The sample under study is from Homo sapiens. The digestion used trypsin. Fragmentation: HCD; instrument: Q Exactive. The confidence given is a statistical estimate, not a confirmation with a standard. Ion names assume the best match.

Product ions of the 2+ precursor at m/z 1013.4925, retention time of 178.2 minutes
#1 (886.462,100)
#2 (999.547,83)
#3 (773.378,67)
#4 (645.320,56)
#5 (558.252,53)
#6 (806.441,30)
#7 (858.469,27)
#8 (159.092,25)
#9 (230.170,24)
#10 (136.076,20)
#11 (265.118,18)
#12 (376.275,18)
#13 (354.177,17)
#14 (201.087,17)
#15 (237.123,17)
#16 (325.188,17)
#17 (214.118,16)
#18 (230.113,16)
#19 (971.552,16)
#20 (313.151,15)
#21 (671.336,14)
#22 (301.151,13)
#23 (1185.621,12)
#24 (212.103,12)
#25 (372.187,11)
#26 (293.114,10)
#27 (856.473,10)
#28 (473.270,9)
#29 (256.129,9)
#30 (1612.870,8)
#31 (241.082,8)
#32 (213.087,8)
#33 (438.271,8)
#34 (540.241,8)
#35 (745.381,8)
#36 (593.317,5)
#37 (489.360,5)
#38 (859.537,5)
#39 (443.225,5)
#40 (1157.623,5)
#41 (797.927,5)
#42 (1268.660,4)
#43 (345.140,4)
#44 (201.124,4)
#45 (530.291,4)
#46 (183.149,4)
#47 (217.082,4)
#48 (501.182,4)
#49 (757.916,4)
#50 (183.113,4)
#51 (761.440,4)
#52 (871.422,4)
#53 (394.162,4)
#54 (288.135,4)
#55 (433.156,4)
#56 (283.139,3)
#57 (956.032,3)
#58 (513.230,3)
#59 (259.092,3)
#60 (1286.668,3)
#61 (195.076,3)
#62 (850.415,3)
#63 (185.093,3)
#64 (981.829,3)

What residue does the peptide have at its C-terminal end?
Alanine, symbol A.

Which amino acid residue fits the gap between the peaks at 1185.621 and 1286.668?
Peak-to-peak difference 101.047; matches threonine (T), residue mass 101.048.

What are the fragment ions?
136.076 is imm(Y); 159.092 is imm(W); 201.087 is y2-H2O; 212.103 is int TQ-H2O; 230.113 is int TQ; 230.170 is tag ion; 237.123 is int TY-CO; 241.082 is int EE-H2O; 259.092 is int EE; 265.118 is int TY; 288.135 is int WT; 293.114 is int YE; 394.162 is int TYE; 473.270 is b2; 530.291 is b3; 645.320 is b4; 745.381 is a5; 773.378 is b5; 858.469 is a6; 886.462 is b6; 971.552 is a7; 999.547 is b7; 1157.623 is a8; 1185.621 is b8; 1268.660 is b9-H2O; 1286.668 is b9

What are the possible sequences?
(tmt)-GWGDQLIWTQTYEEA (confidence 99%)

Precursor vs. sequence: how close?
Computed m/z 1013.4914, giving +1.1 ppm error.

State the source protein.
Anterior gradient protein 2 homolog (AGR2, O95994), residues 47 to 61.

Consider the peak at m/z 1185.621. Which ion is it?
m/z 1185.621 is assigned as b8, that is, the first 8 residues (GWGDQLIW), charge 1+.